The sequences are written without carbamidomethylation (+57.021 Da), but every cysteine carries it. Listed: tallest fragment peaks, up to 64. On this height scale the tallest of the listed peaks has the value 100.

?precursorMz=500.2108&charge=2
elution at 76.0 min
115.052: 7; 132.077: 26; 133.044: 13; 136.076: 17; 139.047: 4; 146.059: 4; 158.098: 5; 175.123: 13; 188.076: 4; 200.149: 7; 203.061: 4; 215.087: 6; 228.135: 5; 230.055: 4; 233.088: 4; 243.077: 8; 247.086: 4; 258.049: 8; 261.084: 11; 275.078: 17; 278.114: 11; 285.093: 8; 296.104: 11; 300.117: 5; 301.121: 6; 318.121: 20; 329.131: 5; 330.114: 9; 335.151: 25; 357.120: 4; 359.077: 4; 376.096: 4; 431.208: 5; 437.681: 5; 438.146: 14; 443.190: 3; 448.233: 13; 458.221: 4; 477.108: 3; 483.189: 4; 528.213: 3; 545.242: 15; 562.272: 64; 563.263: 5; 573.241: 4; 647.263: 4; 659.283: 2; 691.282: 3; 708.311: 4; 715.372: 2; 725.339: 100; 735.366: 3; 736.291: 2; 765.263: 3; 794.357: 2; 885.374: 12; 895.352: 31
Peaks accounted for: 335.151 y2; 448.233 y3; 562.272 y4; 725.339 y5; 885.374 y6; 443.190 y6++; 275.078 b2; 438.146 b3; 318.121 y2-NH3; 431.208 y3-NH3; 545.242 y4-NH3; 708.311 y5-NH3; 647.263 b5-H2O; 247.086 a2; 228.135 internal NL; 278.114 internal YN; 133.044 imm. C(cam); 136.076 imm. Y
Best candidate: NCYNLCR - 99%
Mass error: +0.8 ppm | Intensity explained: 58% | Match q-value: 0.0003 | Order not fixed by the main ion series: C6-R7

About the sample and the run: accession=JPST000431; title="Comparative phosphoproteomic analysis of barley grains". Sample details: organism: Hordeum vulgare; material: seed embryo; extract: phosphopeptide enrichment (HAMMOC). Digested with trypsin. These spectra were measured on TripleTOF 5600.